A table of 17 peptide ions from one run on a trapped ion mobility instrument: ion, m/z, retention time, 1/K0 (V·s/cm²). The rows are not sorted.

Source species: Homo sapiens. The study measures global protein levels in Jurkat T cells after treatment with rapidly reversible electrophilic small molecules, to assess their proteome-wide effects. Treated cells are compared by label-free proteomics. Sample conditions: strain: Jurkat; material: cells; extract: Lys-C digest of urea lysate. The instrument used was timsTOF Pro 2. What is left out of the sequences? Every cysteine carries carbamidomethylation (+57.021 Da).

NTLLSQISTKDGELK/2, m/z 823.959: 30.3 min, 1/K0 1.137
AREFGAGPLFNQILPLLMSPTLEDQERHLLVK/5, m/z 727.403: 50.4 min, 1/K0 0.952
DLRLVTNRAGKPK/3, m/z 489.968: 18.3 min, 1/K0 0.837
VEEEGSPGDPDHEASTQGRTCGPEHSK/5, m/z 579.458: 15.0 min, 1/K0 0.862
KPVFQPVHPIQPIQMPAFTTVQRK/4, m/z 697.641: 34.5 min, 1/K0 1.014
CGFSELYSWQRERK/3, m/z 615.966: 29.2 min, 1/K0 0.846
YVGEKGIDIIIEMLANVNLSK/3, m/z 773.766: 56.4 min, 1/K0 1.020
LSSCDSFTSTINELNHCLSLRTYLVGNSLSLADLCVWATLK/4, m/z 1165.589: 55.6 min, 1/K0 1.092
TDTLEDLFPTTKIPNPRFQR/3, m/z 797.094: 37.9 min, 1/K0 0.978
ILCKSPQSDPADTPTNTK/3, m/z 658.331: 18.3 min, 1/K0 0.875
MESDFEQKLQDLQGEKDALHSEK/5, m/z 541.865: 30.7 min, 1/K0 0.835
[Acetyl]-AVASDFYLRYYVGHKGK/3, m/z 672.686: 34.7 min, 1/K0 0.933
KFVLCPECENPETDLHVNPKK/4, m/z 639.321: 27.3 min, 1/K0 0.877
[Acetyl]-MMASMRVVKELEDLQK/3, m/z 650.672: 45.6 min, 1/K0 0.924
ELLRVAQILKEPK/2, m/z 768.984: 31.1 min, 1/K0 1.106
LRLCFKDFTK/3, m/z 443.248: 29.8 min, 1/K0 0.804
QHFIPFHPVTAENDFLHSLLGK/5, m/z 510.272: 41.8 min, 1/K0 0.844